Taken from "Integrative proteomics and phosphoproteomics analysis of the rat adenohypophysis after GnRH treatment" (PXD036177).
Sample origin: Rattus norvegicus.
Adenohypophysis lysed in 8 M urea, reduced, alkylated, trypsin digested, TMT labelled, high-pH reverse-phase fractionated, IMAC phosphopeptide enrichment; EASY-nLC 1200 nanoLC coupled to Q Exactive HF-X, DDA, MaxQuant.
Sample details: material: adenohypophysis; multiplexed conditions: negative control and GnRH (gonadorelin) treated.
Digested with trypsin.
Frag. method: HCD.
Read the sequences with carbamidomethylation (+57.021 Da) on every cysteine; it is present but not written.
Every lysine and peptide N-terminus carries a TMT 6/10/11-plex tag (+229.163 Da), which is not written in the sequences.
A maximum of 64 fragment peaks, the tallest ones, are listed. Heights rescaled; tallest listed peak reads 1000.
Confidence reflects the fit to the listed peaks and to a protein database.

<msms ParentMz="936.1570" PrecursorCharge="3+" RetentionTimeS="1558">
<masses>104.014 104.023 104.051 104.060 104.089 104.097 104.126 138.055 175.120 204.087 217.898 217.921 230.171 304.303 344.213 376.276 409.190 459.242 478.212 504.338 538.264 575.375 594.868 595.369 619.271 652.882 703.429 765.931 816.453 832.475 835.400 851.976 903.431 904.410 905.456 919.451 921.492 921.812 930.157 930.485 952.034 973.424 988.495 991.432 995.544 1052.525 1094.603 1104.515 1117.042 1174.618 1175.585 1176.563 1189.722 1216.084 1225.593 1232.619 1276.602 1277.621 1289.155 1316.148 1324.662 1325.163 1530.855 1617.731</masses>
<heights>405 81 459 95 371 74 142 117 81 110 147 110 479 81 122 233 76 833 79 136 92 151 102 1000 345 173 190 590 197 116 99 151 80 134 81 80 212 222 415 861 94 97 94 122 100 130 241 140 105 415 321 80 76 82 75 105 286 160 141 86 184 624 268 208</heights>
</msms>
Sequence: NDCPTSSLATPEDKEQAQK 99%
Mods: only the fixed ones; Molecular formula: C109[13C]12H199N28[15N]3O42S; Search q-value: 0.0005; Specificity: one end was not made by the enzyme; Order not fixed by the main ion series: P4-T5, P11-E12
Ions assigned:
230.17 tag ion
344.21 b1
376.28 y1
459.24 b2
504.34 y2
575.38 y3
595.37 y6 2+
619.27 b3
652.88 y7 2+
703.43 y4
765.93 y9 2+
816.45 y10 2+
832.48 y5
851.98 y11 2+
904.41 b6
930.16 precursor-H2O 3+
930.49 precursor-NH3 3+
952.03 y13 2+
973.42 b7-H2O
991.43 b7
995.54 y14 2+
1052.53 b15 2+
1094.60 y16 2+
1104.52 b8
1174.62 y17 2+
1189.72 y6
1216.08 b18 2+
1276.60 b10
1530.86 y9
1617.73 b13